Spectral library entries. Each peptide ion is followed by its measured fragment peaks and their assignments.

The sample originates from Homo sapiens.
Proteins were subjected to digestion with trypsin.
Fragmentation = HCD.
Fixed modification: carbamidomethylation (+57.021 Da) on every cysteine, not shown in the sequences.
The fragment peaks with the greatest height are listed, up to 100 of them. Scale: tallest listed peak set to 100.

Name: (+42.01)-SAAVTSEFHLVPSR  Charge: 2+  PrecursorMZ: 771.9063
110.0726	11	imm. H
120.0819	2	imm. F
143.0826	15	int(AA)
143.1192	2	?
155.0827	2	?
158.0938	6	y1-NH3
171.0776	2	?
172.0732	3	?
175.1206	23	y1
183.0617	3	?
183.0781	73	b2-H2O
183.1510	6	?
191.0864	5	?
201.0887	49	b2
201.1065	2	?
201.1251	8	int(VT)
211.1456	2	?
215.1417	2	?
219.0816	5	?
244.1310	17	a3
251.1530	3	int(HL)
254.1153	2	b3-H2O
262.1535	3	y2
272.1266	100	b3
272.1568	3	?
283.1056	5	?
285.1366	3	int(FH)
286.1531	3	?
288.1453	2	?
294.1845	2	?
299.1732	2	?
300.1277	2	?
303.1801	36	?
305.9945	2	?
311.1862	5	?
312.1936	3	?
332.2105	3	?
341.1952	6	y3-H2O
342.1775	10	y3-NH3
343.1992	3	a4
350.2233	2	int(HLV)
354.7147	6	?
359.2069	99	y3
371.1962	35	b4
396.1702	2	?
398.2239	2	int(FHL)
431.9203	3	?
441.2465	2	y4-NH3
454.2340	6	b5-H2O
458.2769	39	y4
463.7625	2	?
472.2455	21	b5
523.2594	6	?
532.7967	2	?
533.2892	2	?
536.2881	3	y9++
541.2643	5	b6-H2O
571.3616	33	y5
586.8123	6	y10++
587.3176	6	y10++ isotope
602.2635	3	?
614.3003	3	?
625.3351	2	?
636.3439	5	y11++
659.3478	2	?
670.3085	13	b7-H2O
674.8824	2	?
689.3593	3	?
708.4230	34	y6
713.3694	2	?
715.3480	6	?
726.8930	2	?
796.4031	3	?
803.4549	2	?
814.4176	8	?
829.4702	2	?
835.3970	2	b8
855.4918	37	y7
857.4815	2	?
865.4802	2	?
865.9885	3	?
866.4613	2	?
882.9991	2	?
885.4871	2	?
913.4805	2	?
926.5146	36	?
944.4567	6	a9
966.5184	3	y8-H2O
972.4545	18	b9
984.5323	16	y8
1057.5391	2	a10
1063.5771	3	?
1071.5680	32	y9
1085.5276	15	b10
1150.6105	8	?
1154.6105	5	y10-H2O
1172.6190	73	y10
1184.6095	10	b11
1271.6892	19	y11
1342.7340	3	y12
Conf.: 0.99

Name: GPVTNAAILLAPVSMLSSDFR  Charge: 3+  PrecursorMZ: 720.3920
155.0814	6	b2
159.0919	5	?
169.0972	4	int(AP)
169.1334	52	int(PV-CO)
175.1187	19	y1
183.1494	6	?
185.1283	7	int(AI)
197.1290	25	int(PV)
201.1229	18	int(VT)
207.1120	16	?
211.1439	15	?
215.1264	6	?
217.1350	4	?
219.0796	5	int(SM)
227.1764	5	int(IL)
229.1180	13	?
233.1645	15	?
245.0773	7	?
254.1125	4	y4-NH3++
254.1497	6	b3
257.1237	5	int(NAA)
266.1490	25	int(PVS-H2O)
284.1598	20	int(PVS)
299.1724	5	?
300.1356	7	?
303.1779	13	?
310.2105	7	?
312.1560	6	?
322.1868	100	y2
330.1659	13	?
333.7329	4	?
343.1073	4	?
358.1696	4	int(TNAA)
370.2065	7	int(NAAI)
375.2003	8	?
411.2012	5	?
413.2226	6	?
419.2456	13	?
456.3175	28	?
475.7880	12	?
510.2611	5	?
513.1888	4	?
524.2460	15	y4
528.2709	4	?
540.2773	7	b6
553.3712	7	?
561.2946	6	?
567.2977	4	?
569.7798	22	y10++
584.3266	5	?
594.2847	13	b7-NH3
603.5872	4	?
605.2933	5	?
611.2747	56	y5
617.3550	4	?
637.3237	4	?
666.4528	43	?
679.3784	6	?
690.3488	6	?
698.3629	6	?
706.3859	4	b8-H2O
707.3680	19	b8-NH3
711.4036	6	?
722.3950	4	?
724.3698	57	?
757.3359	4	?
770.3746	4	?
779.5271	7	?
788.4532	7	?
792.4578	5	?
802.4404	6	?
810.4698	17	?
819.4629	6	?
820.4596	13	b9-NH3
837.4869	39	b9
850.5824	7	?
855.3996	21	y7
858.4890	14	?
889.4551	5	?
893.5515	18	?
908.5254	5	?
910.9695	6	?
921.6151	6	?
925.4348	5	?
934.5268	6	?
942.4344	91	y8
950.5565	7	?
957.5505	7	?
961.4880	18	?
978.5085	6	?
1001.5969	6	?
1004.5795	6	b11-NH3
1021.6042	24	b11
1028.5962	7	?
1041.5087	18	y9
1138.5573	95	y10
1179.6003	6	?
1181.6166	5	?
1209.5928	12	y11
1265.1144	5	?
Conf.: 0.99